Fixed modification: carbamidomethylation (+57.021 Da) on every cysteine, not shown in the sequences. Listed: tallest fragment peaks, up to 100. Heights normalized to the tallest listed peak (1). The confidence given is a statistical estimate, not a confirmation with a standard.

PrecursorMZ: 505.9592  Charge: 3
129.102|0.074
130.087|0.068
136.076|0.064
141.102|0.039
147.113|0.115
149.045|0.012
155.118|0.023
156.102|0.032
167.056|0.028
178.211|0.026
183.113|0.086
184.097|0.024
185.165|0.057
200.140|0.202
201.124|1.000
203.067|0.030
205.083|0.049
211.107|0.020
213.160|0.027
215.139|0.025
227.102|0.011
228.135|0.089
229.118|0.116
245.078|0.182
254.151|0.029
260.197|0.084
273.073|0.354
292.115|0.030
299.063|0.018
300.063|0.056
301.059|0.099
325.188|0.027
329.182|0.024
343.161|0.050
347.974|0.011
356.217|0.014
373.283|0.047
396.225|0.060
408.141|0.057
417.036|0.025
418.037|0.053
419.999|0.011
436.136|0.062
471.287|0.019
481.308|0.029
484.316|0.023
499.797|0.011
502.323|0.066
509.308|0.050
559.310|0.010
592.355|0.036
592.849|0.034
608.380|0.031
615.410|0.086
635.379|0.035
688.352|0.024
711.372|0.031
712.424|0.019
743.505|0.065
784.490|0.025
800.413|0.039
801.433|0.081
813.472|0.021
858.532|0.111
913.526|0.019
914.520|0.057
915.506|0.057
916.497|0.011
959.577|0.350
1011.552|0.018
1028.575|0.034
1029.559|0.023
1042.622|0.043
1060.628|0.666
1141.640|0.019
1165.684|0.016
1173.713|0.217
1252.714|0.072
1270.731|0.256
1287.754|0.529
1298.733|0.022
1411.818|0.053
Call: DLNLTTDKIELLK
Match confidence: 99%
Modified residues: none; Calculated monoisotopic mass: 1514.8556 Da; Precursor error: +0.1 ppm; Share of listed intensity explained: 64%; Bond coverage: 11 of 12; Species: Trichoplusia ni; Measured neutral mass: 1514.856 Da; Stretches of unproven order: D1-L2
Peaks accounted for:
129.10	y1-H2O+
130.09	y1-NH3+
147.11	y1+
200.14	internal-LN-CO
201.12	a2+
211.11	b2-H2O+
215.14	internal-LT
228.14	internal-LN
229.12	b2+
260.20	y2+
329.18	internal-NLT
343.16	b3+
356.22	internal-IEL
373.28	y3+
471.29	y8-H2O++
484.32	y4-H2O+
502.32	y4+
615.41	y5+
635.38	y11-H2O++
743.51	y6+
858.53	y7+
959.58	y8+
1042.62	y9-H2O+
1060.63	y9+
1173.71	y10+
1270.73	y11-NH3+
1287.75	y11+

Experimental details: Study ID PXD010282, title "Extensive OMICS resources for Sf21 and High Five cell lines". Species in the dataset: Spodoptera frugiperda and Trichoplusia ni. Conditions of this sample: strain: High Five; material: cells; extract: tryptic peptides, high pH reversed-phase prefractionated; method: MaxQuant Andromeda peak list, HCD FTMS. Digest: trypsin. These are deconvoluted peaks, so an ion of higher charge, the precursor included, can appear at its 1+ m/z.